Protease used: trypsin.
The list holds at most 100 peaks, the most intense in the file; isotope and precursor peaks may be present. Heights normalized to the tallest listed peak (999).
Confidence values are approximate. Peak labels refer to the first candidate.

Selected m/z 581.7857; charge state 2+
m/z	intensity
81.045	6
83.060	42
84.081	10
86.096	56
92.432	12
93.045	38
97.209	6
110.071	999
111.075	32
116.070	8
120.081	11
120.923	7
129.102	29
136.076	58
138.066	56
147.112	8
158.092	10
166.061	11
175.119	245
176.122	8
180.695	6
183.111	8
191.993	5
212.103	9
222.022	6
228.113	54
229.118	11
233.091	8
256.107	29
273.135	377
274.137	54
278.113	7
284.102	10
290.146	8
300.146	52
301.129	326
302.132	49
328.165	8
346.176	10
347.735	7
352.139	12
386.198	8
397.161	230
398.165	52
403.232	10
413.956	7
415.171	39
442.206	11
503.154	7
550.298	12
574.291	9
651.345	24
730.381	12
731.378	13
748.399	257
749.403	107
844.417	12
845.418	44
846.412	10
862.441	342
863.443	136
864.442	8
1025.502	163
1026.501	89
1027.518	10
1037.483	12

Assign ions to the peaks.
y1 (175.12); y2 (290.15); y3 (403.23); y4 (550.30); y5 (651.35); y6 (748.40); y7 (862.44); y8 (1025.50); b2 (301.13); b3 (415.17); y1-NH3 (158.09); y6-H2O (730.38); y6-NH3 (731.38); y7-NH3 (845.42); b3-H2O (397.16); a2 (273.14); NP internal (212.10); ID internal (229.12); YN internal (278.11); PTF-H2O internal (328.17); PTF internal (346.18); PTFID internal (574.29); imm. L/I (86.10); imm. H (110.07); imm. F (120.08); imm. Y (136.08); imm. H 13C (111.08); y1 13C (176.12); a2 13C (274.14); b2 13C (302.13); b3-H2O 13C (398.17); y6 13C (749.40); y7 13C (863.44); y7 13C2 (864.44); y8 13C (1026.50)

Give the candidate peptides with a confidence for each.
HYNPTFIDR
Conf.: very strong

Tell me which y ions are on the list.
y1, y2, y3, y4, y5, y6, y7 and y8.

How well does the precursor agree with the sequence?
The calculated m/z equals 581.7856; accordingly, the error equals +0.1 ppm.